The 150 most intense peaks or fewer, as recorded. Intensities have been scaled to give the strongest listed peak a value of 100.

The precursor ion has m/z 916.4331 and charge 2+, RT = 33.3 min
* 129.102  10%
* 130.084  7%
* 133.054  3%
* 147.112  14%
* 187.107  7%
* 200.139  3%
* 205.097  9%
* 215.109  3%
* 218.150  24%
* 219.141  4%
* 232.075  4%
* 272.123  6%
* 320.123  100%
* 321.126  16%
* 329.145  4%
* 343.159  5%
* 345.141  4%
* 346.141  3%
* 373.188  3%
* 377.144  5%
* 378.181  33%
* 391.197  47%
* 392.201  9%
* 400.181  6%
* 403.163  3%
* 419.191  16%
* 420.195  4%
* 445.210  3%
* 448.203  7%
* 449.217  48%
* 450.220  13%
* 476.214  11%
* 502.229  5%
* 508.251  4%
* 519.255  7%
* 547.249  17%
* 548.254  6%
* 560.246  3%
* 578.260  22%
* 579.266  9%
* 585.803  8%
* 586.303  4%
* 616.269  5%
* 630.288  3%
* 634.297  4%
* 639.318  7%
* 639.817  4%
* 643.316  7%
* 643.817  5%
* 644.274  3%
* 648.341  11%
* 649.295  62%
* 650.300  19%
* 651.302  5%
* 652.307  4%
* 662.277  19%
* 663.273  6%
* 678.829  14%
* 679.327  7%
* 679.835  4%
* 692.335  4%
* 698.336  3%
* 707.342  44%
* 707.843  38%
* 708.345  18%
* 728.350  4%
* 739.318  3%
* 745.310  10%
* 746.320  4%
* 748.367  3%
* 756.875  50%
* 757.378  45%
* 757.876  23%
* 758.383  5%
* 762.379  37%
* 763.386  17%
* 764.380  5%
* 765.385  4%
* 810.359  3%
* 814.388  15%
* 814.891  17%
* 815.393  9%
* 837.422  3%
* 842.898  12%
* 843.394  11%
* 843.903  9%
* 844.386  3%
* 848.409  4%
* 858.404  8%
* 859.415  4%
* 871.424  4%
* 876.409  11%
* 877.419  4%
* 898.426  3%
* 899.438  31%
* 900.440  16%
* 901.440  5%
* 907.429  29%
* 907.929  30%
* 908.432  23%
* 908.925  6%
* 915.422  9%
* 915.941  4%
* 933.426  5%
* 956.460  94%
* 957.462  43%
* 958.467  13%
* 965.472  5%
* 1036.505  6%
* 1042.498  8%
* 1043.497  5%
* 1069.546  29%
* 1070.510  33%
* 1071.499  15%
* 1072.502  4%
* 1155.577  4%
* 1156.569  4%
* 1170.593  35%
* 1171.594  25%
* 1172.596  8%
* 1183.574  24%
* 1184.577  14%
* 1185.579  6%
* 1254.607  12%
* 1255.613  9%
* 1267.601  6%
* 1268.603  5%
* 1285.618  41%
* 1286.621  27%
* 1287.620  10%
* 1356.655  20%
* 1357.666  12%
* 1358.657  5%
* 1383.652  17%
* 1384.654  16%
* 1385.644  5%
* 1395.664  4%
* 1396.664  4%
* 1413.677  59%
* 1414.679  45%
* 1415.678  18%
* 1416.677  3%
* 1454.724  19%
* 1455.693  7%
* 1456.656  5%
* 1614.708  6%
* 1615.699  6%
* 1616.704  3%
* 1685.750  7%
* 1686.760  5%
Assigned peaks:
147.11 → y1 +K
218.15 → y2 +A
378.18 → y3 +C(+57.02)
449.22 → y4 +A
578.26 → y5 +E
649.30 → y6 +A
762.38 → y7 +I
899.44 → y8 +H
956.46 → y9 +G
1069.55 → y10 +L
1170.59 → y11 +T
585.80 → y11 2+
1285.62 → y12 +D
643.32 → y12 2+
1356.66 → y13 +A
678.83 → y13 2+
1413.68 → y14 +G
707.34 → y14 2+
756.88 → y15 2+ +V
814.39 → y16 2+ +D
842.90 → y17 2+ +G
205.10 → b2 +FG
320.12 → b3 +D
419.19 → b4 +V
476.21 → b5 +G
547.25 → b6 +A
662.28 → b7 +D
876.41 → b9 +TL
933.43 → b10 +G
1183.57 → b12 +HI
1254.61 → b13 +A
1383.65 → b14 +E
692.34 → b14 2+
1614.71 → b16 +AC(+57.02)
1685.75 → b17 +A
129.10 → y1-H2O
130.08 → y1-NH3
200.14 → y2-H2O
560.25 → y5-H2O
1267.60 → y12-H2O
1395.66 → y14-H2O
698.34 → y14-H2O 2+
748.37 → y15-NH3 2+
745.31 → b8-H2O
858.40 → b9-H2O
391.20 → a4
519.26 → a6
848.41 → a9
1155.58 → a12
907.43 → parent-H2O 2+
232.08 → internal-AC(+57.02)
272.12 → internal-GDV
329.15 → internal-GDVG
343.16 → internal-DVGA
345.14 → internal-GADT
321.13 → b3 isotope
392.20 → a4 isotope
420.20 → b4 isotope
450.22 → y4 isotope
548.25 → b6 isotope
579.27 → y5 isotope
586.30 → y11 2+ isotope
643.82 → y12 2+ isotope
650.30 → y6 isotope
651.30 → y6 2nd isotope
652.31 → y6 3rd isotope
679.33 → y13 2+ isotope
679.84 → y13 2+ 2nd isotope
707.84 → y14 2+ isotope
708.35 → y14 2+ 2nd isotope
746.32 → b8-H2O isotope
757.38 → y15 2+ isotope
757.88 → y15 2+ 2nd isotope
758.38 → y15 2+ 3rd isotope
763.39 → y7 isotope
814.89 → y16 2+ isotope
815.39 → y16 2+ 2nd isotope
843.39 → y17 2+ isotope
843.90 → y17 2+ 2nd isotope
877.42 → b9 isotope
900.44 → y8 isotope
901.44 → y8 2nd isotope
907.93 → parent-H2O 2+ isotope
908.43 → parent-H2O 2+ 2nd isotope
908.93 → parent-H2O 2+ 3rd isotope
957.46 → y9 isotope
958.47 → y9 2nd isotope
1171.59 → y11 isotope
1172.60 → y11 2nd isotope
1184.58 → b12 isotope
1185.58 → b12 2nd isotope
1255.61 → b13 isotope
1268.60 → y12-H2O isotope
1286.62 → y12 isotope
1287.62 → y12 2nd isotope
1357.67 → y13 isotope
1384.65 → b14 isotope
1396.66 → y14-H2O isotope
1414.68 → y14 isotope
1415.68 → y14 2nd isotope
1416.68 → y14 3rd isotope
1615.70 → b16 isotope
1616.70 → b16 2nd isotope
1686.76 → b17 isotope
Proposed sequence: FGDVGADTLGHIAEAC(+57.02)AK
Match probability: 99%
Mods: carbamidomethylation on C16
Theoretical neutral mass: 1830.8570 Da
Precursor mass error: -2.9 ppm
Source protein: Phosphopentomutase (deoB, P0A6K8)
Protein's organism: Escherichia coli
Order taken from the database: none

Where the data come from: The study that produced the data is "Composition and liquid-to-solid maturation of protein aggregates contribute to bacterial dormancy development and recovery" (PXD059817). Species: Escherichia coli. Proteins were subjected to digestion with trypsin. Run on Q Exactive HF.